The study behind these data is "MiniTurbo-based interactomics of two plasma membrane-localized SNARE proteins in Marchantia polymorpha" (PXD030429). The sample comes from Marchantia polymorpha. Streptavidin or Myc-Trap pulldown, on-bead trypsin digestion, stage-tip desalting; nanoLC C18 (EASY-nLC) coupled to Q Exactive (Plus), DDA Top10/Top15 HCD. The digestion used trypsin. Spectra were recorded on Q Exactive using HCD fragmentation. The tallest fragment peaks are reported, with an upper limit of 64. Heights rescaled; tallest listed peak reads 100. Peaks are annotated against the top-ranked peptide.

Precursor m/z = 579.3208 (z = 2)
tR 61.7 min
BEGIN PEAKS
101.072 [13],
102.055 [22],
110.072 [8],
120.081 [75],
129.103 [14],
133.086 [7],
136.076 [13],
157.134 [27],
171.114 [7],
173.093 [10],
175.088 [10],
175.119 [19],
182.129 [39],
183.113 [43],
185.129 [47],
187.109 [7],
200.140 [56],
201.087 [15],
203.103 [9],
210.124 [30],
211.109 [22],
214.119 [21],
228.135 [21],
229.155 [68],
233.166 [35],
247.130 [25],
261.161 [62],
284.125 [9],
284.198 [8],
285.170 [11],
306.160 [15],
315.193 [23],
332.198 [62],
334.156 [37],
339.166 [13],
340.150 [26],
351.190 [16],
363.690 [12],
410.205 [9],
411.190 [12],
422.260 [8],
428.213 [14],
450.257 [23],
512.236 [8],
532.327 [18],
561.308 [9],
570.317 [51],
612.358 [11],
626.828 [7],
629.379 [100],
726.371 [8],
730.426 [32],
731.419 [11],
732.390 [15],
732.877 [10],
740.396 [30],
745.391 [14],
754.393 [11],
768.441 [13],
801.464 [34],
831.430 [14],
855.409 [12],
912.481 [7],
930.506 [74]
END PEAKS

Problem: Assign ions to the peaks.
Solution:
175.119	y1 +R
532.327	y4 +PIF
629.379	y5 +P
315.193	y5++
730.426	y6 +T
801.464	y7 +A
930.506	y8 +E
228.135	b2 +QV
428.213	b4 +EA
612.358	y5-NH3
210.124	b2-H2O
211.109	b2-NH3
339.166	b3-H2O
340.150	b3-NH3
410.205	b4-H2O
411.190	b4-NH3
512.236	b5-NH3
101.072	a1
200.140	a2
570.317	parent-H2O++
173.093	internal-AT
201.087	internal-EA
233.166	internal-IF-CO
261.161	internal-IF
102.055	imm(E)
120.081	imm(F)

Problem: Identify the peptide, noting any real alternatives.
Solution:
1. QVEATPPIFR (secure, 99%)

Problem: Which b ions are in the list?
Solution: b2 and b4.

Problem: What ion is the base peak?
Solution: The m/z 629.379 peak is y5, meaning the last 5 residues (PPIFR), charge 1+.

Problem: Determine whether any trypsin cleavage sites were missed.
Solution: No missed cleavages.

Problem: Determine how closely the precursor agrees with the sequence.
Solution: Calculated m/z: 579.3193; error: +2.6 ppm.